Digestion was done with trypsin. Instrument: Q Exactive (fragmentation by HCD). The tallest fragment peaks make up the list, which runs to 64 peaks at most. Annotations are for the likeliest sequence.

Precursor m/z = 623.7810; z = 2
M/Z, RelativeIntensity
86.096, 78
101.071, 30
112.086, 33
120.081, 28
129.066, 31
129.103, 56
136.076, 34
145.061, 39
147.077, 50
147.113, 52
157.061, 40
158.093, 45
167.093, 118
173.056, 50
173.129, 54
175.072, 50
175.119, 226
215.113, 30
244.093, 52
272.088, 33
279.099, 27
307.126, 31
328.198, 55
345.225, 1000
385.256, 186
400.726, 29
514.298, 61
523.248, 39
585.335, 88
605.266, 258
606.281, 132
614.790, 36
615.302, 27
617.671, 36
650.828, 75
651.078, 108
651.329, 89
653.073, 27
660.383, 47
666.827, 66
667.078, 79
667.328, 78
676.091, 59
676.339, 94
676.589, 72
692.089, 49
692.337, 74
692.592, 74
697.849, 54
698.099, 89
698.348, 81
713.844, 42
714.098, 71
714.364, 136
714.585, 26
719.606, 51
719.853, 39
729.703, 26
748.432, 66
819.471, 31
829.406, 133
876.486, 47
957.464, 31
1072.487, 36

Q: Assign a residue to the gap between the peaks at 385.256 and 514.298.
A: Subtraction gives 129.042, which matches the residue mass of glutamate (E) (129.043).

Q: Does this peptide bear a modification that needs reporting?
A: Nope.

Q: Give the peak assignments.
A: y1 +R = 175.119, y3 +PL = 385.256, y4 +E = 514.298, y5 +A = 585.335, y7 +DE = 829.406, y8 +Q = 957.464, y9 +D = 1072.487, b2 +SS = 175.072, y1-NH3 = 158.093, b2-H2O = 157.061, b3-H2O = 272.088, a2 = 147.077, imm. L/I = 86.096, imm. Q = 101.071, imm. R-NH3 = 112.086

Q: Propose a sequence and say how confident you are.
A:
#1 SSDQDEAEPLR (99%)

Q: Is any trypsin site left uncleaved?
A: None were missed.